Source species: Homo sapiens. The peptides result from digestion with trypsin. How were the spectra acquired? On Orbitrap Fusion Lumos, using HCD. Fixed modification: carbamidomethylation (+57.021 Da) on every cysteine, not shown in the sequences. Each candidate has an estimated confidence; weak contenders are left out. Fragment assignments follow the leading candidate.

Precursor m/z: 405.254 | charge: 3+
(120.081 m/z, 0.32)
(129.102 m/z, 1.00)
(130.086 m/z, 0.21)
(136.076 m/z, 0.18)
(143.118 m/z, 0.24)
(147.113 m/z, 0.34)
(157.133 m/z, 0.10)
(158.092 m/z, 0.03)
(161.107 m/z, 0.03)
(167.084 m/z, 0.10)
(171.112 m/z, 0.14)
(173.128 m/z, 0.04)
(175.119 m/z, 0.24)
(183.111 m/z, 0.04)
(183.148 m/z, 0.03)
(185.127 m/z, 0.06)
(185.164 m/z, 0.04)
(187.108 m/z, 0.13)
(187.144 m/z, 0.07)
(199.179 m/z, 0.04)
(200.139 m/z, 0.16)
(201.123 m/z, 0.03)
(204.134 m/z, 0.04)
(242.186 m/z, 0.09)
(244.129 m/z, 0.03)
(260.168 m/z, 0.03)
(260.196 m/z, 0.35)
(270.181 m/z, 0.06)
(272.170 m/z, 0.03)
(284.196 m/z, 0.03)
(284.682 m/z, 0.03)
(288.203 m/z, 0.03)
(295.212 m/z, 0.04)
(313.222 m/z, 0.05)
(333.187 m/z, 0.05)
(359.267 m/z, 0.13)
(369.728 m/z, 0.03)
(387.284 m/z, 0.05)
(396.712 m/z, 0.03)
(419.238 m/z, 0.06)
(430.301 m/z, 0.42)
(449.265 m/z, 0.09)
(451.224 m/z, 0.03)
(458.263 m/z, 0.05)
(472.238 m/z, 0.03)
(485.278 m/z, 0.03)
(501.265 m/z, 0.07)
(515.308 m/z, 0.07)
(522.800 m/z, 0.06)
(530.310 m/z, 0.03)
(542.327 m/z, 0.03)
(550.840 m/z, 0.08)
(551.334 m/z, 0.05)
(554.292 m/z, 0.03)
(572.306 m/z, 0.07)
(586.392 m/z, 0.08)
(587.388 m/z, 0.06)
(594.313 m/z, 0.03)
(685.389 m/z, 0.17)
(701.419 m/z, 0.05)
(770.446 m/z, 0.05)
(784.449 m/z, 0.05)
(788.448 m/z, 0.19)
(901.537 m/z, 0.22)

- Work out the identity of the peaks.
  147.113 -> y1, 260.196 -> y2, 359.267 -> y3, 430.301 -> y4, 586.392 -> y6, 701.419 -> y7, 788.448 -> y8, 901.537 -> y9, 550.840 -> y11++, 185.127 -> b2, 313.222 -> b3, 685.389 -> b7, 784.449 -> b8, 129.102 -> y1-H2O, 130.086 -> y1-NH3, 242.186 -> y2-H2O, 770.446 -> y8-H2O, 542.327 -> y11-NH3++, 295.212 -> b3-H2O, 419.238 -> b9-H2O++, 157.133 -> a2, 270.181 -> VAV internal, 284.196 -> AVL internal

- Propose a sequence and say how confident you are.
  1. LAKLSDGVAVLK, high